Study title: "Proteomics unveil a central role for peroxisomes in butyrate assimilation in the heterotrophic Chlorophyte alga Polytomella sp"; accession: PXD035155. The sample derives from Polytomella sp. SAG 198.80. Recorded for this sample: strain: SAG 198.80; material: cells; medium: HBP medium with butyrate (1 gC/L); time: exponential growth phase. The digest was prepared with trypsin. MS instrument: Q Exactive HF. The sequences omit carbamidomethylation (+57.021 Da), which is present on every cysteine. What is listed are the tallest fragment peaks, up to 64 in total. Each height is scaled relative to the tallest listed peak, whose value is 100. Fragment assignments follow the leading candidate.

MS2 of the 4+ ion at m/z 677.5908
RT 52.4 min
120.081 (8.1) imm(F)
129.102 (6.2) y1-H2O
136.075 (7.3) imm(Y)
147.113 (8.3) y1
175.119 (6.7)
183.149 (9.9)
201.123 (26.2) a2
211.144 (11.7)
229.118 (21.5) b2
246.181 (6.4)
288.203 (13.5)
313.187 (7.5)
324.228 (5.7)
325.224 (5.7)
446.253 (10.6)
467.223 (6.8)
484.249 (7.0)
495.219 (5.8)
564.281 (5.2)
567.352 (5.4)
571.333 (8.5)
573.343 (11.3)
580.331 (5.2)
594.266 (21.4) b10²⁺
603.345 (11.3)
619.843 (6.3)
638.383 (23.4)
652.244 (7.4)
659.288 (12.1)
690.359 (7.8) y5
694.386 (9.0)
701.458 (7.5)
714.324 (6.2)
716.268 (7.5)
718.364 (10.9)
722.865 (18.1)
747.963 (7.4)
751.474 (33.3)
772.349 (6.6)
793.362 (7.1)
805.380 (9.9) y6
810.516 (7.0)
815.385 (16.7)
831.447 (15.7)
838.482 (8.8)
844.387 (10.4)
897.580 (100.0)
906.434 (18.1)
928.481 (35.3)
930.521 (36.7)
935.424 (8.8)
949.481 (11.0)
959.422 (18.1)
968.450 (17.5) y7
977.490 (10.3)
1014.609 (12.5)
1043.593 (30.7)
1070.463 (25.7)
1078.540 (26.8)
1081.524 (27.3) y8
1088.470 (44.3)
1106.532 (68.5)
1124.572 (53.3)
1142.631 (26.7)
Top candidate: VEDIHPFYADLLNVLYDKDHYK
Reliability: 0.90
Modified residues: none; Formula: C127H183N29O37; Calculated mass: 2706.3330 Da; Error: +0.4 ppm; Intensity explained: 15%; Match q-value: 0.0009; Source protein: OBG-type G domain-containing protein (PPAR00522_LOCUS17505, A0A7S0YNC4); Precursor neutral mass: 2706.334 Da; Order not fixed by the main ion series: V1-E2, D3-D10, L11-V14, K18-Y21